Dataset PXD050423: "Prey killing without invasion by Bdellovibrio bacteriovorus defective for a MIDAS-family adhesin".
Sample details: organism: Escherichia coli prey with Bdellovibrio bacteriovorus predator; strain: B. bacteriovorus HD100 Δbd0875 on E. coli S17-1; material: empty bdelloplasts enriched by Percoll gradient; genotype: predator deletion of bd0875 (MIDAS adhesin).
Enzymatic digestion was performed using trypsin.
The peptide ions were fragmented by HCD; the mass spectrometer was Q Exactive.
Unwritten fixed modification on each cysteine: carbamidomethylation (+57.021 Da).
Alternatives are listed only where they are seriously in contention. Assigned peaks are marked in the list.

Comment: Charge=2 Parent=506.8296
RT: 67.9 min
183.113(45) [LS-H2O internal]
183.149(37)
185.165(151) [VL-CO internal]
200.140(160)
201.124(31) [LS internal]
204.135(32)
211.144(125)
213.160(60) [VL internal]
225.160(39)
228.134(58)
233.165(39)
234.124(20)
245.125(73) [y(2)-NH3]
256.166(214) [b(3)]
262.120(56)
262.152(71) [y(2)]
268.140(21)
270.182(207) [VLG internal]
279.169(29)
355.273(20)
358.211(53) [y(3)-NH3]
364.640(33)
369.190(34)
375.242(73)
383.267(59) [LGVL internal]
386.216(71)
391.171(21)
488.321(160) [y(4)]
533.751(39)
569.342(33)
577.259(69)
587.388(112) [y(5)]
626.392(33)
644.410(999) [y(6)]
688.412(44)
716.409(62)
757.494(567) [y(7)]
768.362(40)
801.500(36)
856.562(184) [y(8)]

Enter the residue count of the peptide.
The peptide is 10 residues long.

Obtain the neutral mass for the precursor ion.
The expression (m/z − 1.00728) × 2 evaluates to 1011.645 Da.

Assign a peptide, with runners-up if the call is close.
GVVLGVLLSR
How sure: 0.99

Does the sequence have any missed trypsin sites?
No site was missed.